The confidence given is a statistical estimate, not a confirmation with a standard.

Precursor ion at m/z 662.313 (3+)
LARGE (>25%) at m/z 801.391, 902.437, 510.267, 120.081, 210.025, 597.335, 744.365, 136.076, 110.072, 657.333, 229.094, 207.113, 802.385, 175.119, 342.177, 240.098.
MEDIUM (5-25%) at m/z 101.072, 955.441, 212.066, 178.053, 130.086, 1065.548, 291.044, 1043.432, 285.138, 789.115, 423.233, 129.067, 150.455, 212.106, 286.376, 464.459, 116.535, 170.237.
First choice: NNLFHGNTGQTGSFSFTR
Estimated probability: 99%
Mods: none; Molecular formula: C86H125N27O28; Calculated mass: 1983.9187 Da; Bonds covered: 10 of 17; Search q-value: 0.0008; Precursor neutral mass: 1983.917 Da; Stretches of unproven order: F4-G9, F16-T17
Assigned peaks: y7 = 801.391, y8 = 902.437, y4 = 510.267, imm. F = 120.081, y6 = 744.365, imm. H = 110.072, y5 = 657.333, b2 = 229.094, y1 = 175.119, b3 = 342.177, imm. Q = 101.072, b9 = 955.441, b2-NH3 = 212.066, y3 = 423.233

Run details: Digest: trypsin. Fragment spectra were generated by HCD and measured on Q Exactive.